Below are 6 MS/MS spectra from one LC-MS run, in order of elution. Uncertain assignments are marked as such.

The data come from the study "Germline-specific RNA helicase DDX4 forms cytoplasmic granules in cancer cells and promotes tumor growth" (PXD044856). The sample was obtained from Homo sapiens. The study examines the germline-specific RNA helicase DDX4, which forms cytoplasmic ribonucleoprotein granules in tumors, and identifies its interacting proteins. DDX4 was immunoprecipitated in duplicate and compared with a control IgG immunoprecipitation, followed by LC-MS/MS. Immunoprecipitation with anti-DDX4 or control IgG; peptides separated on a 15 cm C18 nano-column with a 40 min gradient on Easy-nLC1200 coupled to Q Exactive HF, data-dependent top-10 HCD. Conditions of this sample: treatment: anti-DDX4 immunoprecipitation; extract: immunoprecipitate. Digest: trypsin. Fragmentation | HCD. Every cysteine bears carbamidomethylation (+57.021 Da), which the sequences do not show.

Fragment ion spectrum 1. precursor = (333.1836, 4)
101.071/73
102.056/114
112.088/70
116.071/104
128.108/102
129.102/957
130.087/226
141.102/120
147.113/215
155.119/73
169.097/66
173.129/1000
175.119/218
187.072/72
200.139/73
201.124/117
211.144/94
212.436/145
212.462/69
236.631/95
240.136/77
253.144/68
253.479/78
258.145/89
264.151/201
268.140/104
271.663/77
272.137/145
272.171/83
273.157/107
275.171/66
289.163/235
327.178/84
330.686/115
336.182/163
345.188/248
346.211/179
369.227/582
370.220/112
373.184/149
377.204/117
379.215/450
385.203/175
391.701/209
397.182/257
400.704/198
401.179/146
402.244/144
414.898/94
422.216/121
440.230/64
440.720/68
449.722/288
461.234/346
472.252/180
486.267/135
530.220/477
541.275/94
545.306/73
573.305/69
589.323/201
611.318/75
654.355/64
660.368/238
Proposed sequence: SIRDTPAKN(+0.98)AQK (confidence 98%)
Mods: deamidation on N9; Precursor error: +0.3 ppm; From protein: Nucleophosmin (NPM1, P06748); Measured neutral mass: 1328.705 Da; Order taken from the database: R3-D4
Fragment assignments:
101.071/73 = imm. Q
102.056/114 = ?
112.088/70 = imm. R-NH3
116.071/104 = ?
128.108/102 = ?
129.102/957 = y1-H2O+
130.087/226 = y1-NH3+
141.102/120 = ?
147.113/215 = y1+
155.119/73 = ?
169.097/66 = ?
173.129/1000 = a2+
175.119/218 = ?
187.072/72 = ?
200.139/73 = ?
201.124/117 = b2+
211.144/94 = ?
212.436/145 = ?
212.462/69 = ?
236.631/95 = b4++
240.136/77 = ?
253.144/68 = y7+++
253.479/78 = ?
258.145/89 = y2-NH3+
264.151/201 = ?
268.140/104 = ?
271.663/77 = ?
272.137/145 = ?
272.171/83 = ?
273.157/107 = ?
275.171/66 = y2+
289.163/235 = ?
327.178/84 = ?
330.686/115 = y6++
336.182/163 = ?
345.188/248 = ?
346.211/179 = y3+
369.227/582 = ?
370.220/112 = ?
373.184/149 = int(RDT)
377.204/117 = y10+++
379.215/450 = y7++
385.203/175 = ?
391.701/209 = ?
397.182/257 = ?
400.704/198 = ?
401.179/146 = ?
402.244/144 = ?
414.898/94 = y11+++
422.216/121 = ?
440.230/64 = ?
440.720/68 = ?
449.722/288 = ?
461.234/346 = y4+
472.252/180 = b4+
486.267/135 = int(IRDT)
530.220/477 = ?
541.275/94 = ?
545.306/73 = a5+
573.305/69 = b5+
589.323/201 = y5+
611.318/75 = int(PAKN(+0.98)AQ)
654.355/64 = ?
660.368/238 = y6+

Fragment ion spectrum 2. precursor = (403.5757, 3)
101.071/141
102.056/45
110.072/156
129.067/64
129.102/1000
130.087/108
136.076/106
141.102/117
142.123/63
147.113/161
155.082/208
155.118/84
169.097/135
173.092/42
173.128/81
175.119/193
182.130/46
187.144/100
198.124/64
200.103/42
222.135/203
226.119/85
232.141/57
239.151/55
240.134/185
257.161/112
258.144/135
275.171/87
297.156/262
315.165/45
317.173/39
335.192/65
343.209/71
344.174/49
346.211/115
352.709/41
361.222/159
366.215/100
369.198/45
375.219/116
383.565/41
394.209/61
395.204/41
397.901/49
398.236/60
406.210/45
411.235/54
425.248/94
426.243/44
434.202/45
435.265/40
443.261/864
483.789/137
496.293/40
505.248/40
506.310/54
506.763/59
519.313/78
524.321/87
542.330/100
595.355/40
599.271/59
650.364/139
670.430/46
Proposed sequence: (+43.01)-KAPAQKVPAQK (confidence 90%)
Mods: carbamylation on the N-terminus; Precursor error: +1.3 ppm; From protein: Large ribosomal subunit protein eL14 (RPL14, P50914); Measured neutral mass: 1207.705 Da; Order taken from the database: none
Fragment assignments:
101.071/141 = imm. Q
102.056/45 = ?
110.072/156 = ?
129.067/64 = ?
129.102/1000 = y1-H2O+
130.087/108 = y1-NH3+
136.076/106 = ?
141.102/117 = ?
142.123/63 = ?
147.113/161 = y1+
155.082/208 = ?
155.118/84 = ?
169.097/135 = ?
173.092/42 = ?
173.128/81 = ?
175.119/193 = ?
182.130/46 = ?
187.144/100 = ?
198.124/64 = ?
200.103/42 = ?
222.135/203 = y4++
226.119/85 = b2-NH3+
232.141/57 = ?
239.151/55 = ?
240.134/185 = int(APA)
257.161/112 = y2-H2O+
258.144/135 = y2-NH3+
275.171/87 = y2+
297.156/262 = int(PAQ)
315.165/45 = ?
317.173/39 = ?
335.192/65 = ?
343.209/71 = ?
344.174/49 = ?
346.211/115 = y3+
352.709/41 = ?
361.222/159 = ?
366.215/100 = ?
369.198/45 = ?
375.219/116 = b7-NH3++
383.565/41 = ?
394.209/61 = b4-NH3+
395.204/41 = ?
397.901/49 = prec-NH3+++
398.236/60 = prec-NH3+++ 13C
406.210/45 = ?
411.235/54 = b4+
425.248/94 = y4-H2O+
426.243/44 = ?
434.202/45 = ?
435.265/40 = y8++
443.261/864 = y4+
483.789/137 = y9++
496.293/40 = ?
505.248/40 = ?
506.310/54 = ?
506.763/59 = ?
519.313/78 = y10++
524.321/87 = int(PAQKV)
542.330/100 = y5+
595.355/40 = ?
599.271/59 = ?
650.364/139 = b6-NH3+
670.430/46 = y6+

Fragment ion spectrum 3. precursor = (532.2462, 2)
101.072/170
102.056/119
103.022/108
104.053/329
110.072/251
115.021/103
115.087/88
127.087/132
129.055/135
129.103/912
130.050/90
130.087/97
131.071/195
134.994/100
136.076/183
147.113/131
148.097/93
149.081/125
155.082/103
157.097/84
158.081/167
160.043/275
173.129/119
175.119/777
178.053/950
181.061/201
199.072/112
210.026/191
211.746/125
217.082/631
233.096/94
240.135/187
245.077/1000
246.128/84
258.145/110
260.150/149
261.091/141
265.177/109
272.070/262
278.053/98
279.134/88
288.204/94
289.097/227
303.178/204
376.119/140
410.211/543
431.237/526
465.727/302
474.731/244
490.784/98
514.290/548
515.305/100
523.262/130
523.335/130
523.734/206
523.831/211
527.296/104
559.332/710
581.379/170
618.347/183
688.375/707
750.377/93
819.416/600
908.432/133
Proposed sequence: DEMEKQQR (confidence 99%)
Mods: none; Precursor error: +1.4 ppm; Measured neutral mass: 1062.478 Da; Specificity: one end was not made by the enzyme; Order taken from the database: none
Fragment assignments:
101.072/170 = imm. Q
102.056/119 = imm. E
103.022/108 = ?
104.053/329 = imm. M
110.072/251 = ?
115.021/103 = ?
115.087/88 = ?
127.087/132 = ?
129.055/135 = ?
129.103/912 = ?
130.050/90 = ?
130.087/97 = ?
131.071/195 = ?
134.994/100 = ?
136.076/183 = ?
147.113/131 = ?
148.097/93 = ?
149.081/125 = ?
155.082/103 = ?
157.097/84 = ?
158.081/167 = ?
160.043/275 = ?
173.129/119 = ?
175.119/777 = y1+
178.053/950 = ?
181.061/201 = ?
199.072/112 = ?
210.026/191 = ?
211.746/125 = ?
217.082/631 = a2+
233.096/94 = int(EM-CO)
240.135/187 = int(EK-H2O)
245.077/1000 = b2+
246.128/84 = ?
258.145/110 = int(EK)
260.150/149 = ?
261.091/141 = int(EM)
265.177/109 = ?
272.070/262 = ?
278.053/98 = ?
279.134/88 = ?
288.204/94 = ?
289.097/227 = ?
303.178/204 = y2+
376.119/140 = b3+
410.211/543 = y6++
431.237/526 = y3+
465.727/302 = y7-H2O++
474.731/244 = y7++
490.784/98 = ?
514.290/548 = ?
515.305/100 = ?
523.262/130 = ?
523.335/130 = ?
523.734/206 = prec-NH3++
523.831/211 = ?
527.296/104 = ?
559.332/710 = y4+
581.379/170 = ?
618.347/183 = ?
688.375/707 = y5+
750.377/93 = ?
819.416/600 = y6+
908.432/133 = ?

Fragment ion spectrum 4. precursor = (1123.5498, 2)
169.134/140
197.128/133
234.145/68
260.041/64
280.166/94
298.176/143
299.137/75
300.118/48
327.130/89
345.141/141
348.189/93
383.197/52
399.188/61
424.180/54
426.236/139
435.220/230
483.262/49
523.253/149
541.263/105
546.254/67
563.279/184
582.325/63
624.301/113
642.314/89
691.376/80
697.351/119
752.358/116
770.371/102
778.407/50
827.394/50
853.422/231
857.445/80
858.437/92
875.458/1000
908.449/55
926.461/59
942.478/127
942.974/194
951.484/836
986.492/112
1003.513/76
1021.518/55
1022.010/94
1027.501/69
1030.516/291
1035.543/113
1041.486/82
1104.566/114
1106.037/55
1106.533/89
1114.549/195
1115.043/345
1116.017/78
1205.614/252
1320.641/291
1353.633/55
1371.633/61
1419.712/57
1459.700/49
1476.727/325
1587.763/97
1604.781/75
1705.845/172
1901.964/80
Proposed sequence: none found
Measured neutral mass: 2245.085 Da

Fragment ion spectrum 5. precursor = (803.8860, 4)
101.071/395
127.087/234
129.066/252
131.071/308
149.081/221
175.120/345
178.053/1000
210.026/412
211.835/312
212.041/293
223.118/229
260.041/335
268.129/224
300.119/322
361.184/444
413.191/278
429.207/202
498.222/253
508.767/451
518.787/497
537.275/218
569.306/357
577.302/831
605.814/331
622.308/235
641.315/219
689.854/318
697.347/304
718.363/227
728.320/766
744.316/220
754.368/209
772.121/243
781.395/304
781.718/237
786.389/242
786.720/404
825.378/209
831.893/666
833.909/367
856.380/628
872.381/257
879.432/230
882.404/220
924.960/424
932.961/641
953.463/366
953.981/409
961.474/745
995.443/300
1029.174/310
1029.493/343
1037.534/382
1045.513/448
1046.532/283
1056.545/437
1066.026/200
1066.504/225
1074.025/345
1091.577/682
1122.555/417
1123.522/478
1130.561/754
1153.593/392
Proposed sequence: GAP(+15.99)GEKGEGGP(+15.99)P(+15.99)GVAGPP(+15.99)GGSGPAGPP(+15.99)GP(+15.99)QGVKGER (confidence 20%) or GAP(+15.99)GEKGEGGPP(+15.99)GVAGP(+15.99)P(+15.99)GGSGPAGPP(+15.99)GP(+15.99)QGVKGER (confidence 10%)
Positional isomers that this scan does not fully resolve.
Measured neutral mass: 3211.515 Da
Fragment assignments for the leading candidate:
101.071/395 = a2+
127.087/234 = ?
129.066/252 = b2+
131.071/308 = ?
149.081/221 = ?
175.120/345 = y1+
178.053/1000 = ?
210.026/412 = ?
211.835/312 = ?
212.041/293 = ?
223.118/229 = ?
260.041/335 = ?
268.129/224 = int(GPP(+15.99))
300.119/322 = int(P(+15.99)GE)
361.184/444 = y3+
413.191/278 = ?
429.207/202 = ?
498.222/253 = ?
508.767/451 = ?
518.787/497 = ?
537.275/218 = ?
569.306/357 = ?
577.302/831 = y11++
605.814/331 = y12++
622.308/235 = ?
641.315/219 = ?
689.854/318 = y14++
697.347/304 = ?
718.363/227 = y15++
728.320/766 = ?
744.316/220 = ?
754.368/209 = ?
772.121/243 = ?
781.395/304 = y17-H2O++
781.718/237 = ?
786.389/242 = y26+++
786.720/404 = y26+++ 13C
825.378/209 = ?
831.893/666 = ?
833.909/367 = ?
856.380/628 = b10+
872.381/257 = ?
879.432/230 = ?
882.404/220 = ?
924.960/424 = ?
932.961/641 = ?
953.463/366 = ?
953.981/409 = ?
961.474/745 = ?
995.443/300 = ?
1029.174/310 = ?
1029.493/343 = ?
1037.534/382 = y23++
1045.513/448 = ?
1046.532/283 = ?
1056.545/437 = y10+
1066.026/200 = y24++
1066.504/225 = ?
1074.025/345 = ?
1091.577/682 = ?
1122.555/417 = y25++
1123.522/478 = ?
1130.561/754 = ?
1153.593/392 = y11+

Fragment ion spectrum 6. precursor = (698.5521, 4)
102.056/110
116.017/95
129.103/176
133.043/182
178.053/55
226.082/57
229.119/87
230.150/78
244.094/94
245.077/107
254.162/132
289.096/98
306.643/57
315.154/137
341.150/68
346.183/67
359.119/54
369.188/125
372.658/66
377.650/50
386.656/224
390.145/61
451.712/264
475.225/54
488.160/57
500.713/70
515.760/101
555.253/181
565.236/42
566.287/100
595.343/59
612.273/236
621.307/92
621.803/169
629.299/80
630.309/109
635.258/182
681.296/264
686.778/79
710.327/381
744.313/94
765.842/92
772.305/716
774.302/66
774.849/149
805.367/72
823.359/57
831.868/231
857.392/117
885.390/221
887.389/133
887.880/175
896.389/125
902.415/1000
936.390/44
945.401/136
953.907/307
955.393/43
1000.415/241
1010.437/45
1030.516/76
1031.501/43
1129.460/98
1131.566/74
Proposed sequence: unassigned
Measured neutral mass: 2790.179 Da